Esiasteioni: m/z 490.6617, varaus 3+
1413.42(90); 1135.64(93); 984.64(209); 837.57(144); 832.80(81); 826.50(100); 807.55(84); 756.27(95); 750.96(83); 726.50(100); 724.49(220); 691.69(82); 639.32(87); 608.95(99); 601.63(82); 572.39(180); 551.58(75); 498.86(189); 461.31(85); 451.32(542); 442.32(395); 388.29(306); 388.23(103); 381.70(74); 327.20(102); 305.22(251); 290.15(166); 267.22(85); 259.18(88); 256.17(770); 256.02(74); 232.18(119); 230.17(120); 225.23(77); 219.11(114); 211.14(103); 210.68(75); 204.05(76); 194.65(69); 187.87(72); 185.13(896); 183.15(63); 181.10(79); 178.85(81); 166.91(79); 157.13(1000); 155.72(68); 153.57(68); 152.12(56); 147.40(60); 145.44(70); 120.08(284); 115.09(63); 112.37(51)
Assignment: ALAAFLK(tmtpro)K(tmtpro)
Est. probability: 0.99
Theoretical neutral mass: 1468.9627 Da
Share of listed intensity explained: 55%
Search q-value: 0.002
Protein: Small ribosomal subunit protein eS19 (Rps19, Q9CZX8)
Location: 17-24
Taxon: Mus musculus
Residues whose order the peaks leave open: A1-L2
Assignments:
ion	m/z
a2	157.13
b2	185.13
b3	256.17
y1	451.32
y2++	442.32
imm. F	120.08
cleaved tag	305.22
y3++	498.86
y4++	572.39
int(AAF)	290.15
int(AF)	219.11
b4	327.20

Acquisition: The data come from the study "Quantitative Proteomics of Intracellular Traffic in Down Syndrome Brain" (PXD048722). Material from Mus musculus was analysed. Protease: trypsin. Tandem mass spectra were obtained on Orbitrap Fusion.